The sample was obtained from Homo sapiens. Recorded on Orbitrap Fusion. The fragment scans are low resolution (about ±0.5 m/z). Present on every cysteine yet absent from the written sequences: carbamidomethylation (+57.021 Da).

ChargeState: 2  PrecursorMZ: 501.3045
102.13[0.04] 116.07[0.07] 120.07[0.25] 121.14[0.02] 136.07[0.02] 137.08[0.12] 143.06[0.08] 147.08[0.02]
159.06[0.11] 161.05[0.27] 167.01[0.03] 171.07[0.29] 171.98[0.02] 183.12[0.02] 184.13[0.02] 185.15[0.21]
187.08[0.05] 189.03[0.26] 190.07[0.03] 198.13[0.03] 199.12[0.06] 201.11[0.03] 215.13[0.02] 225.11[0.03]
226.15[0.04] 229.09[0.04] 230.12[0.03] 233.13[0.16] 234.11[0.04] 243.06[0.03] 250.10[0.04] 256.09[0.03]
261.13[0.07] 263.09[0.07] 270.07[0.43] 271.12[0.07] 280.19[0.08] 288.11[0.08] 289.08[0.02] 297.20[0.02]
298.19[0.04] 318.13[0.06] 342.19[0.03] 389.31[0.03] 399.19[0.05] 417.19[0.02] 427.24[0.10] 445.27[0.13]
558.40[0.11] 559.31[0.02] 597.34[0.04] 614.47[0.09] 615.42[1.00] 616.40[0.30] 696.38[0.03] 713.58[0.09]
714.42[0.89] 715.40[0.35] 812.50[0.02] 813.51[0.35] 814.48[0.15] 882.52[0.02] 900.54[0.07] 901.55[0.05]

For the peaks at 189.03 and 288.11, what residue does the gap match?
Gap of 99.08 observed, consistent with residue mass 99.07 for valine (V).

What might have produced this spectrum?
TSVVGLFLR[+10.0083]
Est. probability: 99%

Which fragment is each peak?
615.42 = y5; 714.42 = y6; 270.07 = b3-H2O; 813.51 = y7; 715.40 = y6 isotope; 616.40 = y5 isotope; 171.07 = b2-H2O; 161.05 = a2; 189.03 = b2; 120.07 = F immonium; 185.15 = y1; 814.48 = y7 isotope; 445.27 = y3; 558.40 = y4; 427.24 = y3-H2O; 288.11 = b3; 280.19 = y2-H2O; 900.54 = y8; 298.19 = y2; 597.34 = y5-H2O; 167.01 = y1-H2O; 559.31 = y4 isotope; 882.52 = y8-H2O

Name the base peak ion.
Ion y5 is the peak at m/z 615.42: the last 5 residues (GLFLR), charge 1+.

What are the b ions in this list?
b2 and b3.